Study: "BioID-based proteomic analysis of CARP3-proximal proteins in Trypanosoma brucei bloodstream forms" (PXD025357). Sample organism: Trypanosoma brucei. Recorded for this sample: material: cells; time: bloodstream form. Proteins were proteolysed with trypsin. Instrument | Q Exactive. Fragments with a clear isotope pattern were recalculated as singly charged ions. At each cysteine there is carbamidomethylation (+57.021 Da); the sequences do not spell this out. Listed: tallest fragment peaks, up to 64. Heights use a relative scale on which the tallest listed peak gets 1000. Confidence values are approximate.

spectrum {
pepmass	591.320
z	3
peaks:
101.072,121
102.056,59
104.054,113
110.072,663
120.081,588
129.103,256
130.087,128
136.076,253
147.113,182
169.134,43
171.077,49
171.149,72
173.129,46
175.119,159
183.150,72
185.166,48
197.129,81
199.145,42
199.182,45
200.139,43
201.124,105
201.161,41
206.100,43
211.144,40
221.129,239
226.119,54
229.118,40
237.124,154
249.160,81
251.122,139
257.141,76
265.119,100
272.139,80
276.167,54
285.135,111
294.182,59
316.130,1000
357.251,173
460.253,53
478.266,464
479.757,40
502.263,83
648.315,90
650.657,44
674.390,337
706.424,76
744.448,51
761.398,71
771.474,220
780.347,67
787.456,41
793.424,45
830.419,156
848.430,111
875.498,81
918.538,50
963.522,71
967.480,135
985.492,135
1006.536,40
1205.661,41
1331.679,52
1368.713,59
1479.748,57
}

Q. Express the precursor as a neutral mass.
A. The m/z less the proton mass (1.00728), all multiplied by 3, is 1770.938 Da.

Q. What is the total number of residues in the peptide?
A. Residues: 15.

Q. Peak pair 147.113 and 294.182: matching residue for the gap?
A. The spacing comes out at 147.069. That corresponds to phenylalanine (F), residue mass 147.068.

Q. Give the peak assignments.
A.
y_1: 147.11
y_2: 294.18
y_4: 478.27
y_6: 674.39
b_2: 285.14
b_5: 648.32
b_6: 761.40
b_7: 848.43
b_8: 985.49
y_1-H2O: 129.10
y_1-NH3: 130.09
y_4-H2O: 460.25
b_7-H2O: 830.42
b_8-H2O: 967.48
a_2: 257.14
PV-CO internal: 169.13
TV-CO internal: 173.13
IP-CO internal: 183.15
PV internal: 197.13
TV internal: 201.12
IP internal: 211.14
YT-CO internal: 237.12
YT internal: 265.12
immonium H: 110.07
immonium F: 120.08
immonium Y: 136.08

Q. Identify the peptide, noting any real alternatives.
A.
#1 HFYTVISHIPVPSFK [0.99]

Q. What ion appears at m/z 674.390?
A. Assignment for m/z 674.390: y_6, i.e. the last 6 residues (PVPSFK), charge 1+.

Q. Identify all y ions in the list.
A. y1, y2, y4 and y6.

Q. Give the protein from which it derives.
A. 60S ribosomal subunit protein L31, putative (Tb09.211.3270, Q38DH8), residues 165 to 179.

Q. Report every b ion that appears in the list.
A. b2, b5, b6, b7 and b8.